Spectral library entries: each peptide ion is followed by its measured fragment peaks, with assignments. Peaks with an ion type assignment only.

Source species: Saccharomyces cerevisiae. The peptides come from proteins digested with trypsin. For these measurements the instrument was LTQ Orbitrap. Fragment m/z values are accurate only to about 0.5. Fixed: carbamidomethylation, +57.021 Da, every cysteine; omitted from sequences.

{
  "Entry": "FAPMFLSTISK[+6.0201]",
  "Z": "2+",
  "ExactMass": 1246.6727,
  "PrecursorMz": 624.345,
  "mz": [515.34, 654.59, 1029.46],
  "intensity": [100, 2, 17],
  "ann": ["y9^2", "y6", "y9"]
}
Assignment confidence: very likely

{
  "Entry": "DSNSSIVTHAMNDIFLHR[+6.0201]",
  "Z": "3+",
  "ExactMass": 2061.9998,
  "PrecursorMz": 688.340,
  "mz": [431.29, 578.43, 579.57, 586.30, 630.60, 650.32, 730.62, 786.86, 830.75, 920.53, 921.71, 931.01, 1122.68],
  "intensity": [14, 45, 7, 14, 24, 33, 91, 49, 100, 16, 11, 39, 6],
  "ann": ["y3", "y4", "y4 13C", "b6-H2O", "y10^2", "y17^3", "y12^2", "y13^2", "y14^2", "y7", "y7 13C", "y16^2", "y9"]
}
Assignment confidence: near certain